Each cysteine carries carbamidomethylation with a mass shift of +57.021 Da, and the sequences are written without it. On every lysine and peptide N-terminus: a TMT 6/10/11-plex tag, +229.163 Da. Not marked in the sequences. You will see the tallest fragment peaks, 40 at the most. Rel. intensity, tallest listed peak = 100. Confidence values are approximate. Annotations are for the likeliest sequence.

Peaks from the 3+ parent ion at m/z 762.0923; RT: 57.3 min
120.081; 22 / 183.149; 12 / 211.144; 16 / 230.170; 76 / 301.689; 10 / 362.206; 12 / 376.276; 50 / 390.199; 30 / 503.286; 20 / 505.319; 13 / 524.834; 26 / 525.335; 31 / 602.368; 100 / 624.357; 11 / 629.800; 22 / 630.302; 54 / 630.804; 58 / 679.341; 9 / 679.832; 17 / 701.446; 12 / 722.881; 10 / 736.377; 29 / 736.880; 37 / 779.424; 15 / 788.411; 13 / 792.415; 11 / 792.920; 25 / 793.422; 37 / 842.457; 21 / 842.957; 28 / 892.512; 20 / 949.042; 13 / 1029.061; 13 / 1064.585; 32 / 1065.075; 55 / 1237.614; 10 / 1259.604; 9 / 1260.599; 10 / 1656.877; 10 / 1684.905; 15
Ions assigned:
376.276 y1+ +K
505.319 y2+ +E
602.368 y3+ +P
301.689 y3++
701.446 y4+ +V
390.199 b1+ +C
503.286 b2+ +L
788.411 b5+ +VGE
362.206 a1+
120.081 F immonium
230.170 tag ion
Sequences that fit:
- CLVGEFVSDVLLVPEK plus a sodium ion in place of a proton (+21.982 Da), site not determined 0.40
Precursor neutral mass: 2283.255 Da

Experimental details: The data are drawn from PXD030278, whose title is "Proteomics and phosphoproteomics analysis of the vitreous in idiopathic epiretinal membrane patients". The sample under study is from Homo sapiens. Sample conditions: material: vitreous humor. Cleaved with trypsin. The mass spectrometer used was Orbitrap Exploris 480, with HCD as the fragmentation method.